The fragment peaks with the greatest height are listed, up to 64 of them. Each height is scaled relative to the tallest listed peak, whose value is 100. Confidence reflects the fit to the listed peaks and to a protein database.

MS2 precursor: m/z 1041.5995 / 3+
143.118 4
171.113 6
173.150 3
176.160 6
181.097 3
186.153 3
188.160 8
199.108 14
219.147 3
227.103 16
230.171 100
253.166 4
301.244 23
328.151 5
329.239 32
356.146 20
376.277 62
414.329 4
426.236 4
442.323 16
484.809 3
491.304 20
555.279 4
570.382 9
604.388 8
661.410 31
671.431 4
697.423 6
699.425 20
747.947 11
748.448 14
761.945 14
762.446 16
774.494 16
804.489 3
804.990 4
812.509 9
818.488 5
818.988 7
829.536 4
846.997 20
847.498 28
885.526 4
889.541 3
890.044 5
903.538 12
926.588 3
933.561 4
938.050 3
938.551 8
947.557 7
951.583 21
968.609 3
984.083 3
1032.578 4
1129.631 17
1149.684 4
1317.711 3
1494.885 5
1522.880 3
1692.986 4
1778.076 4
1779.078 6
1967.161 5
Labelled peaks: [(143.118, "internal LG-CO"), (171.113, "internal LG"), (181.097, "internal PT-H2O"), (199.108, "internal PT"), (227.103, "internal PE"), (230.171, "cleaved tag"), (301.244, "a1"), (328.151, "internal TPE"), (329.239, "b1"), (356.146, "internal PEE"), (376.277, "y1"), (414.329, "a2"), (426.236, "internal PTLN"), (442.323, "b2"), (484.809, "b6²⁺"), (491.304, "y2"), (555.279, "internal PTLNE"), (570.382, "b3"), (604.388, "y3"), (661.410, "y4"), (671.431, "a4"), (697.423, "b10²⁺"), (699.425, "b4"), (761.945, "b11²⁺"), (762.446, "b11²⁺ iso1"), (774.494, "y5"), (812.509, "b5"), (818.488, "b12²⁺"), (818.988, "b12²⁺ iso1"), (846.997, "b13²⁺"), (847.498, "b13²⁺ iso1"), (885.526, "y6-H2O"), (903.538, "y6"), (938.050, "b15-H2O²⁺"), (951.583, "b6-NH3"), (968.609, "b6"), (1032.578, "y7"), (1129.631, "y8"), (1149.684, "b8-NH3"), (1317.711, "y10"), (1494.885, "a11"), (1522.880, "b11"), (1692.986, "b13")]
Possible sequences: {"[+229.1629]-VIQELRPTLNELGISTPEELGLDK[+229.1629]": "99%"}
PTMs: a TMT 6/10/11-plex tag on the N-terminus and a TMT 6/10/11-plex tag on K24
Formula: C133[13C]8H238N32[15N]2O44
Share of listed intensity explained: 85%
Backbone bonds with an ion: 19 of 23
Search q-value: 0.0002
Measured neutral mass: 3121.777 Da
Specificity: one end was not made by the enzyme

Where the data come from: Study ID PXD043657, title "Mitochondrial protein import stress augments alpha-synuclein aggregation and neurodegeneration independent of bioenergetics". Biological source: Mus musculus. Sample conditions: material: spinal cord, Triton X-100 insoluble fraction; extract: 0.5% Triton X-100 insoluble fraction. Digestion protease: trypsin. Instrument: Orbitrap Fusion Lumos.